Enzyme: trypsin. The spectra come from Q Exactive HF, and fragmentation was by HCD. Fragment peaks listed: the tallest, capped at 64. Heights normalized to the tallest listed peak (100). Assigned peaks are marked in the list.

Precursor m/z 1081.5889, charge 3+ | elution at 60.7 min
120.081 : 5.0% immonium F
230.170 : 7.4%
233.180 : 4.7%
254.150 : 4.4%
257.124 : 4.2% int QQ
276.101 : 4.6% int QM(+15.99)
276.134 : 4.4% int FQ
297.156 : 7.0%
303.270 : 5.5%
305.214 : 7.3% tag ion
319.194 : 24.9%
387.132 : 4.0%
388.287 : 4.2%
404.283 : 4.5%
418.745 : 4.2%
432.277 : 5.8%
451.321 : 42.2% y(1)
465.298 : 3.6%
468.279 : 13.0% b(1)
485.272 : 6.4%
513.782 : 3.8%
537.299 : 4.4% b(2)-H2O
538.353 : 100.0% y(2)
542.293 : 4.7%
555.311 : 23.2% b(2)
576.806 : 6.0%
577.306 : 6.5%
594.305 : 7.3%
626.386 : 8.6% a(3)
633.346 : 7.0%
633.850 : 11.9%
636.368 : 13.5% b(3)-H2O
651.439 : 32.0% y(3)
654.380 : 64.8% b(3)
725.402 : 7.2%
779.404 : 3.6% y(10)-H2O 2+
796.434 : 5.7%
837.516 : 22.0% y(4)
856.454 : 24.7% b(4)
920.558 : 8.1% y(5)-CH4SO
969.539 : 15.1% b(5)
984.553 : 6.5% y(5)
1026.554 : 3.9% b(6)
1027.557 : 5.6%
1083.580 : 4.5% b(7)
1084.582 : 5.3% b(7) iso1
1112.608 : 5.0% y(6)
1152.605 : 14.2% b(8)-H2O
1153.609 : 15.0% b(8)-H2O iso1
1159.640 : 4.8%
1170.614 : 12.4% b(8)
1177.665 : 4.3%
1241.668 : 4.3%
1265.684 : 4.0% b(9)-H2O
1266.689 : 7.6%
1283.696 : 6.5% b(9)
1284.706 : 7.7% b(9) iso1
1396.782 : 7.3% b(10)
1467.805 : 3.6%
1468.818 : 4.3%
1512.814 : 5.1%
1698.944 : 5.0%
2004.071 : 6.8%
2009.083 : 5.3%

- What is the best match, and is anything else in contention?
  (+304.21)-YSVW(+15.99)IGGSILASLSTFQQM(+15.99)WISK(+304.21), 90%

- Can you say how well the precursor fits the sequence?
  Calculated m/z 1081.5854 implies an error of +3.3 ppm.

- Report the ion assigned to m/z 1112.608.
  The signal at m/z 1112.608 is annotated y(6): the last 6 residues (QMWISK), charge 1+.